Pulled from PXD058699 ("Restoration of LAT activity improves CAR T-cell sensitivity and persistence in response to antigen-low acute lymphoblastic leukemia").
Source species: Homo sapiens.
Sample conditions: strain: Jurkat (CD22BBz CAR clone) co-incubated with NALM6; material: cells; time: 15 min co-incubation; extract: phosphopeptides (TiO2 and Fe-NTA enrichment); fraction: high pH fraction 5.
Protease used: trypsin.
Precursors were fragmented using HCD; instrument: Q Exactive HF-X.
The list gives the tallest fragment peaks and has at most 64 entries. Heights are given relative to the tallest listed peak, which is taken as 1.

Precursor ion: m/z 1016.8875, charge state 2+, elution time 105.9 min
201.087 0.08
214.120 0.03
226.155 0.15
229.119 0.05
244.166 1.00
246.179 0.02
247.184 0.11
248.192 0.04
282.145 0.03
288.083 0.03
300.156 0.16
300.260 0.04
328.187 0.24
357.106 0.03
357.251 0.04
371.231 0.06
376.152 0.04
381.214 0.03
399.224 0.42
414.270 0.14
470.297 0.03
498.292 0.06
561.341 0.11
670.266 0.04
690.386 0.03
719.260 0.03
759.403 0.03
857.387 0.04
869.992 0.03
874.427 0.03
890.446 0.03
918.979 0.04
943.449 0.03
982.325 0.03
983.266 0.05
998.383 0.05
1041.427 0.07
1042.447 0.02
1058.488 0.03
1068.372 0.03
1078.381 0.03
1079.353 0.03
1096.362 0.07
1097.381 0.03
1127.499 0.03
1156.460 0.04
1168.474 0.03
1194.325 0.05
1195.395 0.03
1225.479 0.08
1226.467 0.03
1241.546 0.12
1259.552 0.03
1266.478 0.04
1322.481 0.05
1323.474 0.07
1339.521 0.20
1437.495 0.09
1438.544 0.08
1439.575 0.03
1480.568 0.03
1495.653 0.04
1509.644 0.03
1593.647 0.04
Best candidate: VVEAVNS(+79.97)DS(+79.97)DS(+79.97)EFGIPK
P(correct): 98%
Molecular formula: C77H124N19O39P3
Precursor error: +4.3 ppm
Matched intensity: 62%
Cleavages seen: 9 of 16
Protein: DNA topoisomerase 2-beta (TOP2B, Q02880)
Protein positions: 1516-1532
Taxon: Homo sapiens
Order not fixed by the main ion series: V1-E3, N6-D10, P16-K17
Interpreted peaks:
201.087 0.08 = int. EA
214.120 0.03 = int. VN
226.155 0.15 = y(2)-18
229.119 0.05 = int. VE
244.166 1.00 = y(2)
246.179 0.02 = ?
247.184 0.11 = ?
248.192 0.04 = ?
282.145 0.03 = int. VEA-18
288.083 0.03 = ?
300.156 0.16 = int. VEA
300.260 0.04 = ?
328.187 0.24 = b(3)
357.106 0.03 = ?
357.251 0.04 = y(3)
371.231 0.06 = a(4)
376.152 0.04 = ?
381.214 0.03 = b(4)-18
399.224 0.42 = b(4)
414.270 0.14 = y(4)
470.297 0.03 = a(5)
498.292 0.06 = b(5)
561.341 0.11 = y(5)
670.266 0.04 = ?
690.386 0.03 = y(6)
719.260 0.03 = y(12)-98^2+
759.403 0.03 = y(7)-98
857.387 0.04 = y(7)
869.992 0.03 = ?
874.427 0.03 = y(8)-98
890.446 0.03 = ?
918.979 0.04 = ?
943.449 0.03 = ?
982.325 0.03 = ?
983.266 0.05 = ?
998.383 0.05 = ?
1041.427 0.07 = y(9)-98
1042.447 0.02 = ?
1058.488 0.03 = ?
1068.372 0.03 = ?
1078.381 0.03 = ?
1079.353 0.03 = ?
1096.362 0.07 = ?
1097.381 0.03 = ?
1127.499 0.03 = ?
1156.460 0.04 = y(10)-98
1168.474 0.03 = ?
1194.325 0.05 = ?
1195.395 0.03 = ?
1225.479 0.08 = ?
1226.467 0.03 = ?
1241.546 0.12 = ?
1259.552 0.03 = ?
1266.478 0.04 = ?
1322.481 0.05 = ?
1323.474 0.07 = ?
1339.521 0.20 = ?
1437.495 0.09 = y(12)-98
1438.544 0.08 = ?
1439.575 0.03 = ?
1480.568 0.03 = ?
1495.653 0.04 = ?
1509.644 0.03 = ?
1593.647 0.04 = ?